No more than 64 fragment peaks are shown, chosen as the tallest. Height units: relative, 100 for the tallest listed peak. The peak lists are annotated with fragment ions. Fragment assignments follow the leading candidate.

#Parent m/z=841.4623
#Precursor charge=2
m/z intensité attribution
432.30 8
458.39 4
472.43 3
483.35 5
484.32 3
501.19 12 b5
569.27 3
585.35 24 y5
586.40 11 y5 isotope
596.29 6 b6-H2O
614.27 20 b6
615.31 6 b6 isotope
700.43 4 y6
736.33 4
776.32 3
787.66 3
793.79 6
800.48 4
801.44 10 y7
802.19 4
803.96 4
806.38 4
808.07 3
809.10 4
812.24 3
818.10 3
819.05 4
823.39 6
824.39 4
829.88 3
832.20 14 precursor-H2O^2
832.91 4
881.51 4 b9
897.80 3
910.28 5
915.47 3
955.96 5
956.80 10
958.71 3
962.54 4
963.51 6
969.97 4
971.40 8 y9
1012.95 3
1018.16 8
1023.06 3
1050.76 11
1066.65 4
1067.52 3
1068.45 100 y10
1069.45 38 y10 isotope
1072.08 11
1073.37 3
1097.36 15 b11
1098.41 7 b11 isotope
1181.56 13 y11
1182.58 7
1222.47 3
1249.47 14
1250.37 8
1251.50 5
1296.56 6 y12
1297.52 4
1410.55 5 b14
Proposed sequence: KGAEDIPGLTDISIPR, near certain, 99%
Modified residues: none | Elemental formula: C73H124N20O25 | Precursor error: +3.2 ppm | Bond coverage: 8 of 15 | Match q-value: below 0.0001 | Protein: 40S ribosomal protein S6 (BEMITA_LOCUS8222, A0A9P0ADH4) | Organism: Bemisia tabaci | Order taken from the database: K1-E4, G8-L9, I12-I14, P15-R16

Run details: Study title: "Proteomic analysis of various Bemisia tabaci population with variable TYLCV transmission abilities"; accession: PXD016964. Species: Bemisia tabaci. The sample: material: whole adult insects; medium: cotton seedlings. Protein digestion was performed with trypsin. Recorded on LTQ Orbitrap Velos. Fragment tolerance: 0.5 m/z.